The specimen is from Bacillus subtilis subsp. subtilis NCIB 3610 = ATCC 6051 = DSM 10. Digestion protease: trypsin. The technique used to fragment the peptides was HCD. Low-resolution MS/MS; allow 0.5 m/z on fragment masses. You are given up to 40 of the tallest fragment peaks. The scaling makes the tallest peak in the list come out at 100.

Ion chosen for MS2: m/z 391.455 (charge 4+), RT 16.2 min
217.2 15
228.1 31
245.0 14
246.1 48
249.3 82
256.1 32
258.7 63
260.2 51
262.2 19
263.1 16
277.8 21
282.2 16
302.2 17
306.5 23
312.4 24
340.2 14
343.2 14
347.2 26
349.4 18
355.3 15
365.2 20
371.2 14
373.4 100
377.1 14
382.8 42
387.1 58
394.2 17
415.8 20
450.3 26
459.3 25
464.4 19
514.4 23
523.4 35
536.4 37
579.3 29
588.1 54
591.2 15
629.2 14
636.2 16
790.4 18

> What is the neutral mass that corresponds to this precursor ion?
1561.791 Da, which is the difference m/z − 1.00728 multiplied by 4.

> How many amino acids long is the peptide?
It contains 14 residues.

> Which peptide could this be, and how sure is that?
1. RVHVSGHGSQEELK (prob. 0.99)

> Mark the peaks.
258.7 b7^3 | 588.1 b11^2 | 260.2 y2 | 536.4 y10^2 | 523.4 b10^2 | 256.1 b2 | 228.1 a2 | 579.3 b5 | 450.3 b9-H2O^2 | 459.3 b9^2 | 514.4 b10-H2O^2 | 277.8 b8^3 | 365.2 a3 | 415.8 b8^2 | 790.4 y7 | 349.4 b10^3 | 636.2 b6 | 371.2 y3-H2O | 629.2 y5-NH3

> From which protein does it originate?
Ribonuclease J2 (rnjB, O31760), residues 362 to 375.

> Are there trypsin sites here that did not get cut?
1, namely after R1.

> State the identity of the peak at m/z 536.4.
m/z 536.4, ion y10^2, the last 10 residues (SGHGSQEELK), charge 2+.

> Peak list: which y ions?
y2, y7 and y10.